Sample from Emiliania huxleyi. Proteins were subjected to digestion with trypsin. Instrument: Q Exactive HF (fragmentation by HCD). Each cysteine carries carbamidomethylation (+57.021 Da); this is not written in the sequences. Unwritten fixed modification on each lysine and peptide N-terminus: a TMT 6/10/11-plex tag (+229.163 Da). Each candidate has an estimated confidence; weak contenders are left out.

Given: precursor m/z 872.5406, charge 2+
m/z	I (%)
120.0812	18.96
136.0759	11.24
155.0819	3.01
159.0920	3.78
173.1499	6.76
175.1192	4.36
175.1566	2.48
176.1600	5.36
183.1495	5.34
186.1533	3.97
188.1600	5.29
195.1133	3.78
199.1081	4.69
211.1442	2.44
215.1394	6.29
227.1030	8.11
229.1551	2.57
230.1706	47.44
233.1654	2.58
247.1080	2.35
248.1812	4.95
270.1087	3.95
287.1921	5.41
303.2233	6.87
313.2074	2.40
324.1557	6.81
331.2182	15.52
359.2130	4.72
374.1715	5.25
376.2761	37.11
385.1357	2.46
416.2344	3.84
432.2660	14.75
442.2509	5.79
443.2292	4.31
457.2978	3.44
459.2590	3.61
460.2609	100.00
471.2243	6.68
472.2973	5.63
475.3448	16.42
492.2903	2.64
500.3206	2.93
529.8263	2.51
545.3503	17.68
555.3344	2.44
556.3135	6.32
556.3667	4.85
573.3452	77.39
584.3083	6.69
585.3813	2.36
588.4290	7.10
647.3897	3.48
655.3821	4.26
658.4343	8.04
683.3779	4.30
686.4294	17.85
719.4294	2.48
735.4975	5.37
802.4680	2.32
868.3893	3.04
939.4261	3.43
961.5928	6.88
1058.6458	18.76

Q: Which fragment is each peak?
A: y1 376.2761; y2 475.3448; y3 588.4290; y4 735.4975; y6 961.5928; y7 1058.6458; y7(2+) 529.8263; b1 331.2182; b2 460.2609; b3 573.3452; b4 686.4294; y6-H2O(2+) 472.2973; b2-H2O 442.2509; b3-H2O 555.3344; a1 303.2233; a2 432.2660; a3 545.3503; a4 658.4343; int IP-CO 183.1495; int PP 195.1133; int PE-CO 199.1081; int IP 211.1442; int PE 227.1030; int PPE 324.1557; int PEF 374.1715; int PPEF 471.2243; int PPEFL 584.3083; int PPEFLV 683.3779; imm(F) 120.0812; cleaved tag 230.1706

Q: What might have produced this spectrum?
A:
1) TELIPPEFLVK, 0.99

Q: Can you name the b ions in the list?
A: b1, b2, b3 and b4.

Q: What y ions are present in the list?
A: y1, y2, y3, y4, y6 and y7.

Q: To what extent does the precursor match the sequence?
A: Since the calculated m/z is 872.5367, the error works out to +4.5 ppm.